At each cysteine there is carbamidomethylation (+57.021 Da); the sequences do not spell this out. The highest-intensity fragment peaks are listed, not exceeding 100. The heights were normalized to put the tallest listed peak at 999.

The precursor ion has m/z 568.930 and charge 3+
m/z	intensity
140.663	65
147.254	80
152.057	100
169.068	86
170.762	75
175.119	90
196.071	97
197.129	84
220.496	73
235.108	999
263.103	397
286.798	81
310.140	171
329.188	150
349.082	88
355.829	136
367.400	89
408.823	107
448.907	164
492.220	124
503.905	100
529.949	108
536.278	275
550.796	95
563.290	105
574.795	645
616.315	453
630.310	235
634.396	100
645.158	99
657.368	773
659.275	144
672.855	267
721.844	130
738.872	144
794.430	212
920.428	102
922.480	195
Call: DFLT(ph)PEQHPSNIAR
Probability correct: 99%
Alternative assignments: -
Monoisotopic mass: 1703.7668 Da; Intensity explained: 60%; Bonds covered: 6 of 13
Assigned peaks:
* 175.119 = y1
* 657.368 = y6
* 329.188 = y6++
* 794.430 = y7
* 922.480 = y8
* 574.795 = y10++
* 721.844 = y12++
* 263.103 = b2
* 616.315 = y11-H3PO4++
* 672.855 = y12-H3PO4++
* 235.108 = a2
* 492.220 = internal PEQH

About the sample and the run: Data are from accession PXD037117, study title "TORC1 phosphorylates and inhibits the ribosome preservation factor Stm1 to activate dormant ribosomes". The study covers Saccharomyces cerevisiae and Homo sapiens. Recorded for this sample: extract: phosphopeptides (Fe(III)-IMAC enrichment). The mass spectrometer used for acquisition was Orbitrap Fusion Lumos.